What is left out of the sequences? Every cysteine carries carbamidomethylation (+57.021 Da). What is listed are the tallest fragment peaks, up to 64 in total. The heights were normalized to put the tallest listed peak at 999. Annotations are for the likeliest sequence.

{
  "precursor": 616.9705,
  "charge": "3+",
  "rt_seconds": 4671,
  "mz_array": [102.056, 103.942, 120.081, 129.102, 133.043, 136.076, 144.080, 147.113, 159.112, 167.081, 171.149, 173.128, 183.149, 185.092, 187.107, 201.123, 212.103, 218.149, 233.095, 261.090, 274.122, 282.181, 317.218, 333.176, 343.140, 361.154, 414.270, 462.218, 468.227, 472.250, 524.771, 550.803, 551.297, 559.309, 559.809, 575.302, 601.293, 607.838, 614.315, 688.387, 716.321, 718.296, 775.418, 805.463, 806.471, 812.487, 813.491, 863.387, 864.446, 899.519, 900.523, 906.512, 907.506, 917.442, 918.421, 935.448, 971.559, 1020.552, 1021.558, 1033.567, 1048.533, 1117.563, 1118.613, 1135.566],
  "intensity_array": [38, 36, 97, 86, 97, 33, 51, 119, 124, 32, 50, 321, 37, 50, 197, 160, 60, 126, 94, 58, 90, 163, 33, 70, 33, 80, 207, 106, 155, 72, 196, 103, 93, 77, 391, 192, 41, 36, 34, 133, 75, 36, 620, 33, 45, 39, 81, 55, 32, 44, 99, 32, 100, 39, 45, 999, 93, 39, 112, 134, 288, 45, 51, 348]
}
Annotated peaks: {"472.250": "y4", "601.293": "y5 +E", "716.321": "y6 +D", "863.387": "y7 +F", "201.123": "b2 +TV", "614.315": "b6", "173.128": "a2", "102.056": "imm(E)", "120.081": "imm(F)"}
Proposed sequence: TVNAEVIASTFDEPAER
Certainty: probable, 90%
PTMs: none | Chemical formula: C79H125N21O30 | Calculated mass: 1847.8901 Da | Error: -0.2 ppm | Intensity explained: 12% | Bond coverage: 6 of 16 | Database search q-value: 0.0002 | Measured neutral mass: 1847.890 Da | Order taken from the database: T1-V2, N3-V6, I7-T10, P14-R17
Probably co-isolated: VSICSIIEDAK (2+, m/z 617.82): y1 147.113, b2 187.107, y2 218.149, y3 333.176, y4 462.218, y5 575.302, y6 688.387, y7 775.418, y8 935.448, y9 1048.533, y10 1135.566

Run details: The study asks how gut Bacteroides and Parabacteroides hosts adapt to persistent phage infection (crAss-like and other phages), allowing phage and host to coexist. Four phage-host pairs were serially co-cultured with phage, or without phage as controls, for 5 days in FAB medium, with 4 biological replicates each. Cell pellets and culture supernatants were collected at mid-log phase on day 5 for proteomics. The peptides come from proteins digested with trypsin. Fragmentation by HCD; spectra measured on Orbitrap Exploris 480.